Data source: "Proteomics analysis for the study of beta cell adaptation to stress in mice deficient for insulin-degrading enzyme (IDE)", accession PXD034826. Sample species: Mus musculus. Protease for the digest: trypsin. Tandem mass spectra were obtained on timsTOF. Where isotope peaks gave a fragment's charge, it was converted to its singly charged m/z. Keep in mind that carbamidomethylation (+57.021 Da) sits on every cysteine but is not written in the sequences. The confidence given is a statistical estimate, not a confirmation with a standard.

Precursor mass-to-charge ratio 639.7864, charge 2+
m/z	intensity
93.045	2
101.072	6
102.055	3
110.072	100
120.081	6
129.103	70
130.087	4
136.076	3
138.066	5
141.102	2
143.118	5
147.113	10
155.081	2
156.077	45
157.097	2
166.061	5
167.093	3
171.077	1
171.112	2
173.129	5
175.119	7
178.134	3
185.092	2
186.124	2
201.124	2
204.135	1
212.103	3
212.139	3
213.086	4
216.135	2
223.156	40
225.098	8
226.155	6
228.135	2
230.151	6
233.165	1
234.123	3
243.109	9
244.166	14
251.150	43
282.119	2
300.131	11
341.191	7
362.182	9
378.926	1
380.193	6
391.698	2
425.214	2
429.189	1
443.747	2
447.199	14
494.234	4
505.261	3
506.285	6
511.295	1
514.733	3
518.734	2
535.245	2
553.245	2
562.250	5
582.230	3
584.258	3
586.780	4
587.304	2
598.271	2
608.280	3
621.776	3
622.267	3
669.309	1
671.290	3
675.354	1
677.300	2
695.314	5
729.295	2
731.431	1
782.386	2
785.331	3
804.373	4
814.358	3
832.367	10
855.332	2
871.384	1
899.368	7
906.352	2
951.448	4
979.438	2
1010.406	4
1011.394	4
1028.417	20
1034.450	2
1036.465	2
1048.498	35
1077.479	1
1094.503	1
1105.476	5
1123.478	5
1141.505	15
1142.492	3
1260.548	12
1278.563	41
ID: HLENNSHFGSH
Conf.: confident, 99%
Mods: none
Molecular formula: C54H75N19O18
Error: +3.5 ppm
Matched intensity: 60%
Bond coverage: 10 of 10
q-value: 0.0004
From protein: ATP-dependent RNA helicase A (Dhx9, O70133)
Position in protein: 671-681
Precursor neutral mass: 1277.558 Da
Specificity: one end was not made by the enzyme
Order not shown by the fragments: none
Marked peaks:
y1: 156.077
y2: 243.109
y3: 300.131
y4: 447.199
y5: 584.258
y6: 671.290
y7: 785.331
y8: 899.368
y9: 1028.417
y10: 1141.505
b2: 251.150
b3: 380.193
b4: 494.234
b5: 608.280
b6: 695.314
b7: 832.367
b8: 979.438
b9: 1036.465
b9^2+: 518.734
b10^2+: 562.250
y1-H2O: 138.066
y2-H2O: 225.098
y3-H2O: 282.119
y4-H2O: 429.189
y9-H2O: 1010.406
y9-NH3: 1011.394
b3-H2O: 362.182
b6-H2O: 677.300
b7-H2O: 814.358
b10-H2O: 1105.476
b10-H2O^2+: 553.245
a2: 223.156
a7: 804.373
a8: 951.448
parent: 1278.563
immonium E: 102.055
immonium H: 110.072
immonium F: 120.081